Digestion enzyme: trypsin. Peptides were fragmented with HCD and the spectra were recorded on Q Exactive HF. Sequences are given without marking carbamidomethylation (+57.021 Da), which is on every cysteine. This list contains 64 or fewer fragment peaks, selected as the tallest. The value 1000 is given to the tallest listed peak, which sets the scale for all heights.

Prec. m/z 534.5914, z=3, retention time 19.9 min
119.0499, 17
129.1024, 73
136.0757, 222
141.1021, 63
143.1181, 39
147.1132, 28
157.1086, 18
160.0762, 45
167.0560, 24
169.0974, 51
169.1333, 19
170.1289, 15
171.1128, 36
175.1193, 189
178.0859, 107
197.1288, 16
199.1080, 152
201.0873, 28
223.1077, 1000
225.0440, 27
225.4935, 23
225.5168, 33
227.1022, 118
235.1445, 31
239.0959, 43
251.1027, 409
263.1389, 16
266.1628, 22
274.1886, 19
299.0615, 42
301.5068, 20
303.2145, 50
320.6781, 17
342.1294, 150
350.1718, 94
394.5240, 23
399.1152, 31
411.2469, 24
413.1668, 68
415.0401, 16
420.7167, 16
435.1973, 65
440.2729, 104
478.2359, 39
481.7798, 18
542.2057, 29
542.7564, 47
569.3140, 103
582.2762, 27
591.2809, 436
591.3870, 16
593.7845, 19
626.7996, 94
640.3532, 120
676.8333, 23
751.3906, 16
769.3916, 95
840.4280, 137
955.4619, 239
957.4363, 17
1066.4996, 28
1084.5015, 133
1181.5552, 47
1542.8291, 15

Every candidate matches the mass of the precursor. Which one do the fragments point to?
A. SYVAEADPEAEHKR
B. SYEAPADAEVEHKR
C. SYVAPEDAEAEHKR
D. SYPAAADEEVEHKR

Answer: C

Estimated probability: 99%
Labelled peaks:
- 175.1193: y1
- 303.2145: y2
- 440.2729: y3
- 569.3140: y4
- 640.3532: y5
- 320.6781: y5^2
- 769.3916: y6
- 840.4280: y7
- 420.7167: y7^2
- 955.4619: y8
- 478.2359: y8^2
- 1084.5015: y9
- 542.7564: y9^2
- 1181.5552: y10
- 591.2809: y10^2
- 626.7996: y11^2
- 251.1027: b2
- 350.1718: b3
- 157.1086: y1-H2O
- 751.3906: y6-H2O
- 1066.4996: y9-H2O
- 582.2762: y10-H2O^2
- 223.1077: a2
- 141.1021: int(AP-CO)
- 143.1181: int(VA-CO)
- 169.0974: int(AP)
- 171.1128: int(VA)
- 199.1080: int(PE-CO)
- 201.0873: int(AE)
- 227.1022: int(PE)
- 235.1445: int(YV-CO)
- 263.1389: int(YV)
- 266.1628: int(HK)
- 342.1294: int(PED)
- 413.1668: int(APED)
- 542.2057: int(PEDAE)
- 136.0757: immonium Y